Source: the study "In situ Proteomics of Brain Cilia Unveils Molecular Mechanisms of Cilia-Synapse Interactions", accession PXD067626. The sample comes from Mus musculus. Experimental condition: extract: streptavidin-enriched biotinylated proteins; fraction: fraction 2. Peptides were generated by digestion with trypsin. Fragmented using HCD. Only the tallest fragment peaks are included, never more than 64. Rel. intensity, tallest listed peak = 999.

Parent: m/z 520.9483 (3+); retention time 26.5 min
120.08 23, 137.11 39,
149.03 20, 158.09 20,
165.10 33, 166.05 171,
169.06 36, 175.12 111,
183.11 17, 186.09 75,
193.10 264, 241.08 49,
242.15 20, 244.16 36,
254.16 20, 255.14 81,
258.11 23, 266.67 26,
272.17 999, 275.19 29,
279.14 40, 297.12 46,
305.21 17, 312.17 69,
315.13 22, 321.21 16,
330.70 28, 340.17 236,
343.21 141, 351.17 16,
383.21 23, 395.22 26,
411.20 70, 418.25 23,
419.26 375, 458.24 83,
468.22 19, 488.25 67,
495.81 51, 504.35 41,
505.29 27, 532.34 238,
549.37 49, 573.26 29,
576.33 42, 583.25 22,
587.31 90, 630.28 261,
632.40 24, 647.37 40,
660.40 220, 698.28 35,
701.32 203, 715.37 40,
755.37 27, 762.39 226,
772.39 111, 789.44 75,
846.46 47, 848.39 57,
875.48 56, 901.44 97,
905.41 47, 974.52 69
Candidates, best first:
#1 [TMTpro]-NLQEGQVTDPR | secure, 99%
Chemical formula: C59[13C]7H110N18[15N]2O23
Monoisotopic mass: 1559.8228 Da
Taxon: Mus musculus
Stretches of unproven order: T8-D9
What each peak is:
y2 272.17
b1 419.26
b2 532.34
b3 660.40
y7 772.39
y1 175.12
y8 901.44
y5 587.31
y2-NH3 255.14
internal GQ 186.09
b4 789.44
b6 974.52
y4 488.25
b5 846.46
internal QEG-H2O 297.12
a2 504.35
y6 715.37
y7-NH3 755.37
a3 632.40
internal QE 258.11
internal QEG 315.13
y1-NH3 158.09
internal LQ 242.15
y2-H2O 254.16
whole tag 305.21